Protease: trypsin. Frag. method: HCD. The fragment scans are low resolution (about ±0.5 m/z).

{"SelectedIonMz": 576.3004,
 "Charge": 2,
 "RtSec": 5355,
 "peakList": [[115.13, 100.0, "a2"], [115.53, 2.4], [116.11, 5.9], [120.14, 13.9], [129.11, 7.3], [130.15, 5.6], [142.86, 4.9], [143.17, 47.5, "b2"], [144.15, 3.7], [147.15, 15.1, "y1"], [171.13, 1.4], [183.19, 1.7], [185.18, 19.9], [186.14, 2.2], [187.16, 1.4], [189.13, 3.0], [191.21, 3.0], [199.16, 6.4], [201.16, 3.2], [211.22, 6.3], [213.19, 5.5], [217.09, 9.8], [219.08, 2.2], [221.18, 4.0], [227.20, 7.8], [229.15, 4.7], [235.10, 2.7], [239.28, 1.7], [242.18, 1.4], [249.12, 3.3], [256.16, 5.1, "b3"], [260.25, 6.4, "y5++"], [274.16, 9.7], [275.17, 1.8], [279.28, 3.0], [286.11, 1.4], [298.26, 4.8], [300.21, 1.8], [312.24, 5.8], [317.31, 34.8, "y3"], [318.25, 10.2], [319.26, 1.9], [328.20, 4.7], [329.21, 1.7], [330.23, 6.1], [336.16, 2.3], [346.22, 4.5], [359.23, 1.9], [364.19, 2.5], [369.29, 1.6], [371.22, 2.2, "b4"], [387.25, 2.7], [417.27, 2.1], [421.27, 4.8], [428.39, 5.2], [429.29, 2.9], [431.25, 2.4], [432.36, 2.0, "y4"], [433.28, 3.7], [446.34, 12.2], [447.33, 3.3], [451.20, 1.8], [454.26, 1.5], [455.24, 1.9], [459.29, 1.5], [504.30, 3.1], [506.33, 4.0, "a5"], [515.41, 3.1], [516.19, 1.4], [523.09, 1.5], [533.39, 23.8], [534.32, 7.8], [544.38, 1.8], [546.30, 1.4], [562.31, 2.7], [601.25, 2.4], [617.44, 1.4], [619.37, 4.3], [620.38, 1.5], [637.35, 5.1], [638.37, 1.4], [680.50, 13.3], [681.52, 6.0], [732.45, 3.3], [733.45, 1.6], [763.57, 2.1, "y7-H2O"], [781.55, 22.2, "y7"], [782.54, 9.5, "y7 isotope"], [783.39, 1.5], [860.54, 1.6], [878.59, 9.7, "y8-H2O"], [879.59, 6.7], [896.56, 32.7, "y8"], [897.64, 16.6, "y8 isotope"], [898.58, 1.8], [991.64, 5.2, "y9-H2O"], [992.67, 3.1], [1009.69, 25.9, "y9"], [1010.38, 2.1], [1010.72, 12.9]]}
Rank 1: AALDYVSDIGK
Conf.: confident
Modifications: none
Molecular formula: C51H82N12O18
Calculated monoisotopic mass: 1150.5870 Da
Bonds covered: 7 of 10
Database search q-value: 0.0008
Precursor neutral mass: 1150.586 Da
Residues whose order the peaks leave open: Y5-V6, I9-G10